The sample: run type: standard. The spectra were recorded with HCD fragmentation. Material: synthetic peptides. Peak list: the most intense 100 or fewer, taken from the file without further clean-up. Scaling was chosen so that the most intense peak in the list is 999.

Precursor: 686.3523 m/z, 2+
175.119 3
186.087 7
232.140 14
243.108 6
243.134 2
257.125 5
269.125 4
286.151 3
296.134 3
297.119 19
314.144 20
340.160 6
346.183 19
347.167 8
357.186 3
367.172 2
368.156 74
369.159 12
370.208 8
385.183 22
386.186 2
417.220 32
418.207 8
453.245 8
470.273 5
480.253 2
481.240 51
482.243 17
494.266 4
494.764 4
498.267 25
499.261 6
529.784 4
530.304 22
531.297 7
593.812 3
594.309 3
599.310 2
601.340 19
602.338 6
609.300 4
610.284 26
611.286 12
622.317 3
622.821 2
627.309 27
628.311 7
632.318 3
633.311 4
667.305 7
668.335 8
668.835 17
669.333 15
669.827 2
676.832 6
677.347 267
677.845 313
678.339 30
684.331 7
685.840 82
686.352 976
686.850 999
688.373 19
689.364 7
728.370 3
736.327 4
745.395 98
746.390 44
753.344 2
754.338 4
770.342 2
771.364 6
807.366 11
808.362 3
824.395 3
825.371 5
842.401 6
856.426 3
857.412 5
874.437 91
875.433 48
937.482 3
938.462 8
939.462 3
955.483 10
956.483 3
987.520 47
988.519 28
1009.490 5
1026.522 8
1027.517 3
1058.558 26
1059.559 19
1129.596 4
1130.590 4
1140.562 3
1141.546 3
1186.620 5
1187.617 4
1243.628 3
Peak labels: 686.850 [prec(2+) 13C]; 686.352 [prec(2+)]; 677.845 [prec-NH3(2+)]; 677.347 [prec-H2O(2+)]; 745.395 [y8]; 874.437 [y9]; 368.156 [b5-NH3]; 481.240 [b6-NH3]; 875.433 [y9 13C]; 987.520 [y10]; 417.220 [y4]; 988.519 [y10 13C]; 627.309 [b7]; 610.284 [b7-NH3]; 1058.558 [y11]; 498.267 [b6]; 530.304 [y5]; 385.183 [b5]; 314.144 [b4]; 1059.559 [y11 13C]; 688.373 [y7]; 297.119 [b4-NH3]; 346.183 [y3]; 601.340 [y6]; 482.243 [b6-NH3 13C]; 232.140 [y2]; 369.159 [b5-NH3 13C]; 611.286 [b7-NH3 13C]; 955.483 [b11]; 938.462 [b11-NH3]; 1026.522 [b12]; 370.208 [internal ALAN]; 186.087 [b2]; 684.331 [b8]; 667.305 [b8-NH3]; 628.311 [b7 13C]; 602.338 [y6 13C]; 842.401 [b10]; 771.364 [b9]; 243.108 [b3]; 257.125 [internal GGAA]; 1009.490 [b12-NH3]; 470.273 [a6]; 825.371 [b10-NH3]; 857.412 [y9-NH3]; 1186.620 [y13]; 529.784 [y11(2+)]; 754.338 [b9-NH3]; 1187.617 [y13 13C]; 609.300 [b7-H2O]; 1129.596 [y12]; 494.764 [y10(2+) 13C]; 1130.590 [y12 13C]; 494.266 [y10(2+)]; 939.462 [b11-NH3 13C]; 594.309 [y13(2+) 13C]; 296.134 [b4-H2O]; 1027.517 [b12 13C]; 622.317 [y14(2+)]; 593.812 [y13(2+)]; 956.483 [b11 13C]; 357.186 [a5]; 856.426 [y9-H2O]; 1140.562 [b13]; 824.395 [b10-H2O]; 1243.628 [y14]; 937.482 [b11-H2O]; 728.370 [y8-NH3]; 286.151 [a4]; 175.119 [y1]; 386.186 [b5 13C]; 367.172 [b5-H2O]; 480.253 [b6-H2O]; 599.310 [a7]; 243.134 [internal LE]; 622.821 [y14(2+) 13C]
Ranking:
* QGGAALEGSALANGR - 99%
Molecular formula: C55H94N20O21
Mass error: -0.1 ppm
Observed mass: 1370.690 Da
Residues whose order the peaks leave open: none